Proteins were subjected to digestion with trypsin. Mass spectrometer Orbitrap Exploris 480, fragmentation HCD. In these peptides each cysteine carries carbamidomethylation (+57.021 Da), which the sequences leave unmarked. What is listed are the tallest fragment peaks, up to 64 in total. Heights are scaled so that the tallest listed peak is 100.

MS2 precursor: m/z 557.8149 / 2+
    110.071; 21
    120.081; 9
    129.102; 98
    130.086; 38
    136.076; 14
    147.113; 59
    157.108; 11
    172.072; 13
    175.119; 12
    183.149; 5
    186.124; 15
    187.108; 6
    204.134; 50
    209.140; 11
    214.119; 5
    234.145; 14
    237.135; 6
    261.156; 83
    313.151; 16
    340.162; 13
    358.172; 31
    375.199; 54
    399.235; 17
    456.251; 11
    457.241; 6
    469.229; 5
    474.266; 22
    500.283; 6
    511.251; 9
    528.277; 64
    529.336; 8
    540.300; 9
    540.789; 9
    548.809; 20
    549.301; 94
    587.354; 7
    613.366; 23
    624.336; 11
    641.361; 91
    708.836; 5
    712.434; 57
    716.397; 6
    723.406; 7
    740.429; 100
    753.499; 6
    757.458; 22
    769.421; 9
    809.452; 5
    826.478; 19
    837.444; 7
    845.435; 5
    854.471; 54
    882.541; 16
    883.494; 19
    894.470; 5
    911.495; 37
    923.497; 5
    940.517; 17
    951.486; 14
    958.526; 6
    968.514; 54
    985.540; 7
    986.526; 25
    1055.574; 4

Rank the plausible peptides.
* RIEEIVNGGK, 0.99

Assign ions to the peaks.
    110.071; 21 ?
    120.081; 9 ?
    129.102; 98 y1-H2O
    130.086; 38 y1-NH3
    136.076; 14 ?
    147.113; 59 y1
    157.108; 11 ?
    172.072; 13 int(NG)
    175.119; 12 ?
    183.149; 5 ?
    186.124; 15 y2-H2O
    187.108; 6 y2-NH3
    204.134; 50 y2
    209.140; 11 ?
    214.119; 5 int(VN)
    234.145; 14 ?
    237.135; 6 ?
    261.156; 83 y3
    313.151; 16 ?
    340.162; 13 ?
    358.172; 31 y4-NH3
    375.199; 54 y4
    399.235; 17 b3
    456.251; 11 b8++
    457.241; 6 y5-NH3
    469.229; 5 ?
    474.266; 22 y5
    500.283; 6 a4
    511.251; 9 b4-NH3
    528.277; 64 b4
    529.336; 8 ?
    540.300; 9 ?
    540.789; 9 ?
    548.809; 20 prec-H2O++
    549.301; 94 prec-NH3++
    587.354; 7 y6
    613.366; 23 a5
    624.336; 11 b5-NH3
    641.361; 91 b5
    708.836; 5 ?
    712.434; 57 a6
    716.397; 6 y7
    723.406; 7 b6-NH3
    740.429; 100 b6
    753.499; 6 ?
    757.458; 22 ?
    769.421; 9 ?
    809.452; 5 ?
    826.478; 19 a7
    837.444; 7 b7-NH3
    845.435; 5 y8
    854.471; 54 b7
    882.541; 16 ?
    883.494; 19 a8
    894.470; 5 b8-NH3
    911.495; 37 b8
    923.497; 5 ?
    940.517; 17 y9-H2O
    951.486; 14 b9-NH3
    958.526; 6 y9
    968.514; 54 b9
    985.540; 7 ?
    986.526; 25 ?
    1055.574; 4 ?

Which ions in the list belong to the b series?
b3, b4, b5, b6, b7, b8 and b9.

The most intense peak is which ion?
The ion b6 gives the peak at m/z 740.429; it corresponds to the first 6 residues (RIEEIV), charge 1+.